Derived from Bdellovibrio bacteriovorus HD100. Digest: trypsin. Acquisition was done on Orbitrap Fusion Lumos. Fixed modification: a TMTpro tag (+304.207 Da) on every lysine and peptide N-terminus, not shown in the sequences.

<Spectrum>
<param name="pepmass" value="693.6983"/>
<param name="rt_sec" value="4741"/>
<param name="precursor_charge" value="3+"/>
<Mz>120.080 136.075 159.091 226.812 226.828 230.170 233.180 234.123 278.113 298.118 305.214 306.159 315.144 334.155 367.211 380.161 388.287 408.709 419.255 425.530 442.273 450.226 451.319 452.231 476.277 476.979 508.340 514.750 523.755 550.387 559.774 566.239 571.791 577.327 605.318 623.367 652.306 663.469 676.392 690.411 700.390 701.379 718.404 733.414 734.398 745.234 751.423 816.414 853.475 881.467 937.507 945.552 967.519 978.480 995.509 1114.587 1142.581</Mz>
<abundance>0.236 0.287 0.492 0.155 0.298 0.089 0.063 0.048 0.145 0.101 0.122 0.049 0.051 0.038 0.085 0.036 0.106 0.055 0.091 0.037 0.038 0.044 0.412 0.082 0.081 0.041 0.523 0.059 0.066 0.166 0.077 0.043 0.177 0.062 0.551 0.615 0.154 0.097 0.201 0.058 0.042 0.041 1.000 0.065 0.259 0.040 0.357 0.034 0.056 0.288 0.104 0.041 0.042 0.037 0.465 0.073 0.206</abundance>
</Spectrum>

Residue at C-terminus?
That is lysine (K).

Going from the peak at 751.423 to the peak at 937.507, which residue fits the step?
Observed difference: 186.084. Matching residue: tryptophan (W). Residue mass: 186.079.

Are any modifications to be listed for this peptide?
None to report.

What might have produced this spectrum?
1. NGELYNFWQDGK	99%

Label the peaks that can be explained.
ion	m/z
imm(F)	120.08
imm(Y)	136.08
imm(W)	159.09
internal YN	278.11
intact tag	305.21
internal FW-CO	306.16
internal WQ	315.14
internal FW	334.16
y4-H2O++	367.21
b1+	419.26
y1+	451.32
b2+	476.28
y2+	508.34
a3+	577.33
b3+	605.32
y3+	623.37
a4+	690.41
b4-H2O+	700.39
b4-NH3+	701.38
b4+	718.40
y4-H2O+	733.41
y4-NH3+	734.40
y4+	751.42
a5+	853.48
b5+	881.47
y5+	937.51
a6+	967.52
b6-NH3+	978.48
b6+	995.51
a7+	1114.59
b7+	1142.58

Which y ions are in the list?
y1, y2, y3, y4 and y5.